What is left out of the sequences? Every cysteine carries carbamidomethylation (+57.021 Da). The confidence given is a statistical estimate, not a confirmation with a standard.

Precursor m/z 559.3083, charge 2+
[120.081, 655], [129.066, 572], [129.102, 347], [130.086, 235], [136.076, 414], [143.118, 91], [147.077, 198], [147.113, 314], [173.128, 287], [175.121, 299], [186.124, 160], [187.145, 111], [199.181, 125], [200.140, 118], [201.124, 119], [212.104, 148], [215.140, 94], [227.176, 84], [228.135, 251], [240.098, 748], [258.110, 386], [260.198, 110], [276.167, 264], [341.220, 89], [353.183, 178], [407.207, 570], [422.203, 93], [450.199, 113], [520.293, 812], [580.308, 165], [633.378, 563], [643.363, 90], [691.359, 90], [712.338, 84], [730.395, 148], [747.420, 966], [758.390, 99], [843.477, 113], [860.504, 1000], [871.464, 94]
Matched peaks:
175.121	y1 +R
276.167	y2 +T
407.207	y3 +M
520.293	y4 +L
633.378	y5 +L
747.420	y6 +N
860.504	y7 +L
258.110	b2 +EQ
730.395	y6-NH3
843.477	y7-NH3
240.098	b2-H2O
353.183	b3-H2O
580.308	b5-H2O
199.181	internal-LL-CO
200.140	internal-LN-CO
227.176	internal-LL
228.135	internal-LN
341.220	internal-LNL
Interpretation: EQLNLLMTR
How sure: secure, 99%
Other possibilities: none in contention
Chemical formula: C47H84N14O15S
Calculated mass: 1116.5961 Da
Precursor mass error: +5.3 ppm
Bond coverage: 7 of 8
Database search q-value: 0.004
Order taken from the database: E1-Q2

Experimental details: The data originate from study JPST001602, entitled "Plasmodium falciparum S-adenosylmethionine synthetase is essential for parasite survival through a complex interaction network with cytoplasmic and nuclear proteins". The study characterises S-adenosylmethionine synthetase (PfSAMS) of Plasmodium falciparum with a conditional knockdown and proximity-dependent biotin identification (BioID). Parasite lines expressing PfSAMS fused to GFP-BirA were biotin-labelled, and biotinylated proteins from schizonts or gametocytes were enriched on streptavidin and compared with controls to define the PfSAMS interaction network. The sample: organism: Plasmodium falciparum; strain: NF54; extract: streptavidin pull-down of biotinylated proteins; method: nanoLC-MS/MS Orbitrap Exploris 480 DDA positive mode. Enzymatic digestion was performed using trypsin. The technique used to fragment the peptides was HCD.